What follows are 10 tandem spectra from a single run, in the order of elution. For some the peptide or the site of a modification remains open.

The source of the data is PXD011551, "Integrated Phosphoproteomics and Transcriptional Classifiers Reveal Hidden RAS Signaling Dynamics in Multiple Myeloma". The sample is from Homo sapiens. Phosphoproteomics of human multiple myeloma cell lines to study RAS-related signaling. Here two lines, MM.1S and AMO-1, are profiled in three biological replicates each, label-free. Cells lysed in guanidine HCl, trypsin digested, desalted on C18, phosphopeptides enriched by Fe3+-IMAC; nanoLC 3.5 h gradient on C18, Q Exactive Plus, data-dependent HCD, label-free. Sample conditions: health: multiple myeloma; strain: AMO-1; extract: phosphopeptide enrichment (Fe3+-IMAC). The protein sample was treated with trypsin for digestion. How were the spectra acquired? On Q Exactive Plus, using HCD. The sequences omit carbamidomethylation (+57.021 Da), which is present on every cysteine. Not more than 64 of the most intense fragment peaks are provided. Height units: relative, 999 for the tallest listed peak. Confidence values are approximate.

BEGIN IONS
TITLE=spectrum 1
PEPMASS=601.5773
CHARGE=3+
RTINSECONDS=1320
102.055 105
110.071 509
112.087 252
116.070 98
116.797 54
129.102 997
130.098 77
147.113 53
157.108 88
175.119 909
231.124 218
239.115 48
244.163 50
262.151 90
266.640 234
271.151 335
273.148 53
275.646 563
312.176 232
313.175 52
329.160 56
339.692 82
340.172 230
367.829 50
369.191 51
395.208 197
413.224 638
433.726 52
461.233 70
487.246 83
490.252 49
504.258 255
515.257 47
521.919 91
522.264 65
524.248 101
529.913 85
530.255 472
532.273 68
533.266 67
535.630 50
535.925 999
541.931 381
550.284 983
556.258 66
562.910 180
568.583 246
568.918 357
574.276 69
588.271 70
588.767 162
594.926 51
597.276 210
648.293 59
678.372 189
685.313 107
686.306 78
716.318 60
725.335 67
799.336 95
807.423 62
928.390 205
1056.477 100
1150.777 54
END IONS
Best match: RNS[Phospho]FS[Phospho]ENEKHTHR at M+1
Chance of being right: 99%
Protein match: Pre-mRNA-splicing factor CWC22 homolog (CWC22, Q9HCG8) | Protein positions: 827-839 | Organism: Homo sapiens
Annotated peaks:
y1: 175.119
y2: 312.176
y3: 413.224
y4: 550.284
y4++: 275.646
y5: 678.372
y5++: 339.692
y6: 807.423
y7++: 461.233
b2: 271.151
y1-H2O: 157.108
y3-H2O: 395.208
y4-H2O: 532.273
y4-H2O++: 266.640
b3-H3PO4: 340.172
b4-H3PO4: 487.246
precursor-H3PO4+++: 568.583
int HT: 239.115
E immonium: 102.055
H immonium: 110.071
R-NH3 immonium: 112.087
precursor-H3PO4+++ M+1: 568.918

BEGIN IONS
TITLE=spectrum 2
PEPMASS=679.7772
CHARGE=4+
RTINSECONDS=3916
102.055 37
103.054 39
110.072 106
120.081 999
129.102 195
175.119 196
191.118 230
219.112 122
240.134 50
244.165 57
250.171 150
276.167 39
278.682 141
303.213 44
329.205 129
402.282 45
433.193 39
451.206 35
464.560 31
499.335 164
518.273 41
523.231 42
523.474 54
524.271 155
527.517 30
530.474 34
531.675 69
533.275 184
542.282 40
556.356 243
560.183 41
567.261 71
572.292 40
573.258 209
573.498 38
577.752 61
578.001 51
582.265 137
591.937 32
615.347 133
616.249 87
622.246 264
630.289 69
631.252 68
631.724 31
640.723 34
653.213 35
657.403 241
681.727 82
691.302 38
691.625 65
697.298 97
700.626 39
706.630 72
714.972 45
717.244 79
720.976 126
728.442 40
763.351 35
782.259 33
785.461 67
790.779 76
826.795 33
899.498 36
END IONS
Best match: T[Phospho]KFAS[Phospho]DDEHDEHDENGATGPVKR at M+1
Chance of being right: 90%
Protein match: Lupus La protein (SSB, P05455) | Protein positions: 362-384 | Organism: Homo sapiens
Annotated peaks:
y1: 175.119
y2: 303.213
y3: 402.282
y4: 499.335
y4++: 250.171
y5: 556.356
y5++: 278.682
y6: 657.403
y6++: 329.205
y7: 728.442
y8: 785.461
y9: 899.498
y11++: 572.292
int FA-CO: 191.118
int FA: 219.112
E immonium: 102.055
H immonium: 110.072
F immonium: 120.081

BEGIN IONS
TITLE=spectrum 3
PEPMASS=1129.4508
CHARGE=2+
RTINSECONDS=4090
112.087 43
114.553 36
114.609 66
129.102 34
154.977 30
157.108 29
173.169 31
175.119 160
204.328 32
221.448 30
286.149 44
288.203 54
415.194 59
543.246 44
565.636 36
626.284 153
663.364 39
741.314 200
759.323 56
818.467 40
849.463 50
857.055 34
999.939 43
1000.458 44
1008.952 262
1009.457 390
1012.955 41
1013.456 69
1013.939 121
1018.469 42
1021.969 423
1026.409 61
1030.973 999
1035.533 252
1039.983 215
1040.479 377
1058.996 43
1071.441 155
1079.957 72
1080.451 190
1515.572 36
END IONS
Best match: REEQTDT[Phospho]S[Phospho]DGESVTHHIR at M+1
Chance of being right: 50%
Runners-up: REEQT[Phospho]DTS[Phospho]DGESVTHHIR at M+1 (confidence 30%); REEQT[Phospho]DT[Phospho]SDGESVTHHIR at M+1 (confidence 15%)
These differ only in where the modification sits.
Protein match: Guanine nucleotide-binding protein-like 1 (GNL1, P36915) | Protein positions: 44-61 | Organism: Homo sapiens
Annotated peaks (first sequence):
y1: 175.119
y2: 288.203
y5: 663.364
y7: 849.463
y9: 1035.533
b2: 286.149
b3: 415.194
b4: 543.246
b6: 759.323
y1-H2O: 157.108
b5-H2O: 626.284
b6-H2O: 741.314
precursor-H3PO4++: 1079.957
R-NH3 immonium: 112.087
precursor-H3PO4++ M+1: 1080.451

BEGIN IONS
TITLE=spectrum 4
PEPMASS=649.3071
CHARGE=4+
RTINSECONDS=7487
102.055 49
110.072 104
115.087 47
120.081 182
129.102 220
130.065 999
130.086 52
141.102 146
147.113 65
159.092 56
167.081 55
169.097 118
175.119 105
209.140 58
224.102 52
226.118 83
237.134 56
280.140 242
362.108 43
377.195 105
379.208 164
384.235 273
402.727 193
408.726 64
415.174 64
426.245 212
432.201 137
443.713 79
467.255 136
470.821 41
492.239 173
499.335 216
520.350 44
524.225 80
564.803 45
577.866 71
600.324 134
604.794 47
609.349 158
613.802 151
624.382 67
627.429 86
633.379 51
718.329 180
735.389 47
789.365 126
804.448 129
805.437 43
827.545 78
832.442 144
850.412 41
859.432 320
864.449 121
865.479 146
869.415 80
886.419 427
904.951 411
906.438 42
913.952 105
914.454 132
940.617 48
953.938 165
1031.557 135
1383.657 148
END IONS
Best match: AAHVPENS[Phospho]DT[Phospho]EQDVLTVKPVRK at M+1
Chance of being right: 85%
Protein match: Zinc finger protein 106 (ZNF106, Q9H2Y7) | Protein positions: 1363-1384 | Organism: Homo sapiens
Annotated peaks:
y1: 147.113
y4: 499.335
y5: 627.429
y7: 827.545
y8++: 470.821
y9++: 520.350
y10++: 577.866
b3: 280.140
b4: 379.208
y1-H2O: 129.102
y1-NH3: 130.086
y11-NH3++: 633.379
a2: 115.087
E immonium: 102.055
H immonium: 110.072

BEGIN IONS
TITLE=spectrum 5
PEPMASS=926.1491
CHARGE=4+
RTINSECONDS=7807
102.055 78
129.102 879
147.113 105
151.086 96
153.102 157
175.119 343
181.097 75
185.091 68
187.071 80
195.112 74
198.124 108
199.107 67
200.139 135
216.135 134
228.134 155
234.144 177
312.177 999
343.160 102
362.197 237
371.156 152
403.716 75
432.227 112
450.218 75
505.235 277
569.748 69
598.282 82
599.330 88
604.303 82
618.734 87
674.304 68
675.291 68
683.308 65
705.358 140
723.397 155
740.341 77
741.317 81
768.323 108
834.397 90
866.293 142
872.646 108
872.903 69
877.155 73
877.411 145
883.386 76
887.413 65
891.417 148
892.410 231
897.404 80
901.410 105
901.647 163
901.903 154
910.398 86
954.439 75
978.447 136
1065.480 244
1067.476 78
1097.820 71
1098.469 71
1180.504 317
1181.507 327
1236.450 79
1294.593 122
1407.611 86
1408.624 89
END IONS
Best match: KSSFNVSDVARPEAAGS[Phospho]PPEEGGCTEGT[Phospho]PAKDHR at M+1
Chance of being right: 30%
Runners-up: KSSFNVS[Phospho]DVARPEAAGSPPEEGGCTEGT[Phospho]PAKDHR at M+1 (confidence 15%); KSS[Phospho]FNVSDVARPEAAGSPPEEGGCTEGT[Phospho]PAKDHR at M+1 (confidence 10%)
These differ only in where the modification sits.
Annotated peaks (first sequence):
y1: 175.119
y2: 312.177
y6: 723.397
y6++: 362.197
b2: 216.135
b17++: 892.410
y7-H3PO4++: 403.716
y17-H3PO4++: 910.398
b2-H2O: 198.124
b2-NH3: 199.107
b4-H2O: 432.227
b17-H2O++: 883.386
precursor-H3PO4++++: 901.410
E immonium: 102.055

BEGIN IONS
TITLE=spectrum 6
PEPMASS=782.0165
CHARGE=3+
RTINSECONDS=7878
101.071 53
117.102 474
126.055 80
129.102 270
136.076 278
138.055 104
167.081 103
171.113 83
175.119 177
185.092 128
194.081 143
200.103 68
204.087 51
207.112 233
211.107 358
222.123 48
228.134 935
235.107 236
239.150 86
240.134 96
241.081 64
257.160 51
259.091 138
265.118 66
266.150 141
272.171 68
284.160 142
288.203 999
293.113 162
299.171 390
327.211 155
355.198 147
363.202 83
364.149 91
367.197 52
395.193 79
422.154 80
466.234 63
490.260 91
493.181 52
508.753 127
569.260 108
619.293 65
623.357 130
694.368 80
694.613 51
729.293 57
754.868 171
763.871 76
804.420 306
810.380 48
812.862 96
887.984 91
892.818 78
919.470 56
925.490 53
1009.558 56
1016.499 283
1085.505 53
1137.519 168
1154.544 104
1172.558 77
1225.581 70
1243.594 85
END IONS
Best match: VQAYEEPS[Phospho]VASSPN[Deamidated]GKESDLR
Chance of being right: 85%
Protein match: Ribonucleases P/MRP protein subunit POP1 (POP1, Q99575) | Protein positions: 719-739 | Organism: Homo sapiens
Annotated peaks:
y1: 175.119
y2: 288.203
y4: 490.260
y7: 804.420
y9: 1016.499
y9++: 508.753
y15++: 812.862
b2: 228.134
b3: 299.171
y11-H2O: 1172.558
y12-H2O: 1243.594
y15-H3PO4++: 763.871
b2-NH3: 211.107
int SP-H2O: 167.081
int VA: 171.113
int SP: 185.092
int QA: 200.103
int AY-CO: 207.112
int AY: 235.107
int EE-H2O: 241.081
int EE: 259.091
int YE-CO: 265.118
int YE: 293.113
int AYE: 364.149
int YEE: 422.154
Q immonium: 101.071
Y immonium: 136.076

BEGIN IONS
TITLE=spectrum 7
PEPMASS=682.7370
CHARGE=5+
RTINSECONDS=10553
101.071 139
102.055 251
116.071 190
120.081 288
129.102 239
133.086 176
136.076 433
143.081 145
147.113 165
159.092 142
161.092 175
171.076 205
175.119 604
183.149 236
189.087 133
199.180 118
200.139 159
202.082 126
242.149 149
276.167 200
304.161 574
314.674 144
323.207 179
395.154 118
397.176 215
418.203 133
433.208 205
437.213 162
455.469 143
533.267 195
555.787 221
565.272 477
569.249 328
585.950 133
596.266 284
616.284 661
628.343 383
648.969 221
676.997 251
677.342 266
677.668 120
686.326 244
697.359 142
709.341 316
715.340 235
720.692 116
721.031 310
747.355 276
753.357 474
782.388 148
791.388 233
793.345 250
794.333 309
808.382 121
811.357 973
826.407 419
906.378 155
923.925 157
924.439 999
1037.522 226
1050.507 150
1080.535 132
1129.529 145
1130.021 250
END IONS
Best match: TPTHQPPKPGS[Phospho]PGRPACPLSNLLLQSYEER at M+2
Chance of being right: 90%
Runners-up: TPTHQPPKPGS[Phospho]PGRPACPLSN[Deamidated]LLLQSYEER at M+1 (confidence 10%)
Deamidation and a 13C precursor both add about 1 Da.
Protein match: Coiled-coil domain-containing protein 97 (CCDC97, Q96F63) | Protein positions: 202-231 | Organism: Homo sapiens
Annotated peaks (first sequence):
y1: 175.119
y2: 304.161
y4: 596.266
y6: 811.357
y7: 924.439
y8: 1037.522
b4: 437.213
b5: 565.272
b15++: 808.382
b17++: 923.925
b17+++: 616.284
b19+++: 686.326
b20+++: 715.340
b21++: 1129.529
b21+++: 753.357
y6-H2O: 793.345
y6-NH3: 794.333
y6-H2O++: 397.176
b11-H3PO4++: 555.787
b21-H3PO4++: 1080.535
int SN: 202.082
int LQ: 242.149
int PPK: 323.207
Q immonium: 101.071
E immonium: 102.055
Y immonium: 136.076

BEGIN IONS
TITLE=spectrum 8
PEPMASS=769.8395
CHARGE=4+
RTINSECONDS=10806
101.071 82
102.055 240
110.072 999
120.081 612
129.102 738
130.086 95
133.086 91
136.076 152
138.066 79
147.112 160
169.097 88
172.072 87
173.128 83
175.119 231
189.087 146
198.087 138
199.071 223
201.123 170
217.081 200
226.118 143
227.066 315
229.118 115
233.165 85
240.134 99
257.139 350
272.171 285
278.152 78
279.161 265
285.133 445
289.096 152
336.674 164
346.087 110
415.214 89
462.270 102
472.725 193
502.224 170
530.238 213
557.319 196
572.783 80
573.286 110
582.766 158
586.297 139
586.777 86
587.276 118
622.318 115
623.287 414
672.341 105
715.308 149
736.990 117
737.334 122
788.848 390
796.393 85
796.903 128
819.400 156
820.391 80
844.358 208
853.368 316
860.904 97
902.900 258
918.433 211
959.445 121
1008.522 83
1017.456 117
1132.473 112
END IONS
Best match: HFSTLKDDDLVEFS[Phospho]DLESEDDERPR at M+2
Chance of being right: 99%
Protein match: Chromodomain-helicase-DNA-binding protein 8 (CHD8, Q9HCK8) | Protein positions: 1407-1431 | Organism: Homo sapiens
Annotated peaks:
y1: 175.119
y2: 272.171
y4: 557.319
y4++: 279.161
y5: 672.341
y5++: 336.674
y8++: 502.224
y9: 1132.473
y10++: 623.287
b2: 285.133
b5: 586.297
b7++: 415.214
b8++: 472.725
b9++: 530.238
b10++: 586.777
y12-H3PO4++: 715.308
y13-H3PO4++: 788.848
y14-H3PO4++: 853.368
y15-H3PO4++: 902.900
y16-H3PO4++: 959.445
a2: 257.139
int ST: 189.087
int ES-H2O: 199.071
int DL-CO: 201.123
int ES: 217.081
int DL: 229.118
int DDD: 346.087
E immonium: 102.055
H immonium: 110.072
F immonium: 120.081
b10++ M+1: 587.276

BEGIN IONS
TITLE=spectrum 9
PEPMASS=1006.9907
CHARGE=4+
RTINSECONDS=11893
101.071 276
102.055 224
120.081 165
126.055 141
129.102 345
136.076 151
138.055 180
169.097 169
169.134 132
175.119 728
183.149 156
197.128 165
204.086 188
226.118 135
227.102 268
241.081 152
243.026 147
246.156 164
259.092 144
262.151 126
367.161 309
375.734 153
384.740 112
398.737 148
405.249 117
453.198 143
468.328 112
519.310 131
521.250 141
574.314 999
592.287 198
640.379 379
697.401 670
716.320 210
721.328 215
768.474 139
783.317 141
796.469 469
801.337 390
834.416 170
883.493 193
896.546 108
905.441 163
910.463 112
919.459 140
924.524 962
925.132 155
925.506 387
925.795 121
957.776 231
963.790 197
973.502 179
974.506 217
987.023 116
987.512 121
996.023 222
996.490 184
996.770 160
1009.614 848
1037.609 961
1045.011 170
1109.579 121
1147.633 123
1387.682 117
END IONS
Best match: RVVLGDGVQLPPGDYSTT[Phospho]PGGTLFSTT[Phospho]PGGTRIIYDR at M+1
Chance of being right: 15%
Runners-up: RVVLGDGVQLPPGDYSTT[Phospho]PGGTLFS[Phospho]TTPGGTRIIYDR at M+1 (confidence 15%); RVVLGDGVQLPPGDYS[Phospho]TTPGGTLFSTT[Phospho]PGGTRIIYDR at M+1 (confidence 10%); RVVLGDGVQLPPGDYSTT[Phospho]PGGT[Phospho]LFSTTPGGTRIIYDR at M+1 (confidence 10%)
These differ only in where the modification sits.
Annotated peaks (first sequence):
y1: 175.119
y10: 1147.633
y10++: 574.314
y18++: 996.490
y19++: 1045.011
b4: 468.328
b6: 640.379
b7: 697.401
b8: 796.469
b8++: 398.737
b9: 924.524
b10: 1037.609
b10++: 519.310
y19-H3PO4++: 996.023
b2-NH3++: 120.081
a8: 768.474
a10: 1009.614
int PPGD: 367.161
Q immonium: 101.071
Y immonium: 136.076

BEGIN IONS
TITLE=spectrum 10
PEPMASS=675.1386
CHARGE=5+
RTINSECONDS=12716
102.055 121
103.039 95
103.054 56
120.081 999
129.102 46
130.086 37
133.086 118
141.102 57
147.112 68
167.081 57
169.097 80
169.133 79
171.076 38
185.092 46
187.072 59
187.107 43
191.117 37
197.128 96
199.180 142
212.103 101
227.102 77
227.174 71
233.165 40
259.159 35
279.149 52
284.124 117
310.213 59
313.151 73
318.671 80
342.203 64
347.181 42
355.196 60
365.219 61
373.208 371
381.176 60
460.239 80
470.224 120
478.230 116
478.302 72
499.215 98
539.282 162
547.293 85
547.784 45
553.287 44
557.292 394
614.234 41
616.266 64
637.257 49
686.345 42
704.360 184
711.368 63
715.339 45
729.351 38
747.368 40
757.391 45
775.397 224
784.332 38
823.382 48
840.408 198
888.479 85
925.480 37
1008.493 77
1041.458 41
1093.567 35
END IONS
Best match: ILDPNTGEPAPVLSS[Phospho]PPPADVSTFLAFPSPEK at M+1
Chance of being right: 55%
Runners-up: ILDPNTGEPAPVLSSPPPADVS[Phospho]TFLAFPSPEK at M+1 (confidence 15%); ILDPNTGEPAPVLS[Phospho]SPPPADVSTFLAFPSPEK at M+1 (confidence 15%); ILDPNTGEPAPVLSSPPPADVST[Phospho]FLAFPSPEK at M+1 (confidence 5%)
These differ only in where the modification sits.
Protein match: Ran GTPase-activating protein 1 (RANGAP1, P46060) | Protein positions: 414-445 | Organism: Homo sapiens
Annotated peaks (first sequence):
y1: 147.112
y3: 373.208
y3++: 187.107
y4: 460.239
y5: 557.292
y5++: 279.149
y6: 704.360
y7: 775.397
y8: 888.479
b2: 227.174
b3: 342.203
b7: 711.368
b8: 840.408
b10: 1008.493
y1-H2O: 129.102
y1-NH3: 130.086
y3-H2O: 355.196
y5-H2O: 539.282
y6-H2O: 686.345
y7-H2O: 757.391
b8-NH3: 823.382
a2: 199.180
int PA-CO: 141.102
int PS-H2O: 167.081
int PA: 169.097
int PV-CO: 169.133
int PS: 185.092
int GE: 187.072
int PV: 197.128
int PN: 212.103
int EP: 227.102
int GEP: 284.124
int PVL: 310.213
int PNT: 313.151
int PAPV: 365.219
int PPAD: 381.176
int PADVS: 470.224
int PPPAD: 478.230
int PAPVL: 478.302
int PNTGE: 499.215
E immonium: 102.055
F immonium: 120.081